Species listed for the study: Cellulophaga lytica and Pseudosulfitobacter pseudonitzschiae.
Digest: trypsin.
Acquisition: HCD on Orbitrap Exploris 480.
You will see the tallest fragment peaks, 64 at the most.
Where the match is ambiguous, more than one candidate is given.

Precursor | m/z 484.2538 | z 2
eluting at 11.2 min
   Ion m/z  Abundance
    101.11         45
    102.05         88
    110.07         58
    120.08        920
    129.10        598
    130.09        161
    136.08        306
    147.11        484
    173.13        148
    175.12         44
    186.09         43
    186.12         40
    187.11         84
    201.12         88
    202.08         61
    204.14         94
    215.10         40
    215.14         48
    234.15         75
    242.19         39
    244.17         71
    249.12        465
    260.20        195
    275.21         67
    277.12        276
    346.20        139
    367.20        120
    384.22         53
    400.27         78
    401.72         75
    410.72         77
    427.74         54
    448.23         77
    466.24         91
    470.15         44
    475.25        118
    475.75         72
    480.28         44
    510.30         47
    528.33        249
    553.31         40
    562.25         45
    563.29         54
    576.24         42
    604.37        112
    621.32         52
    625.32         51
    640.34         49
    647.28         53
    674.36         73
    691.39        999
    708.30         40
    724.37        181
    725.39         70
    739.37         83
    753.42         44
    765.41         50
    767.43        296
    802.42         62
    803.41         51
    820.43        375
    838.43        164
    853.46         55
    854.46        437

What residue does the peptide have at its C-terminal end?
Lysine, i.e. K.

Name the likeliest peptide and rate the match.
FEYQRPK [99%]

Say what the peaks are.
147.11: y1, 244.17: y2, 400.27: y3, 528.33: y4, 691.39: y5, 346.20: y5++, 820.43: y6, 410.72: y6++, 277.12: b2, 129.10: y1-H2O, 130.09: y1-NH3, 674.36: y5-NH3, 802.42: y6-H2O, 803.41: y6-NH3, 401.72: y6-H2O++, 249.12: a2, 475.25: precursor-H2O++, 448.23: YQR internal, 101.11: imm(K), 102.05: imm(E), 120.08: imm(F), 136.08: imm(Y)

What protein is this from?
Flavin reductase domain protein FMN-binding protein (Celly_3163, F0RE25, Cellulophaga lytica), residues 198 to 204.

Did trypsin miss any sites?
It has none.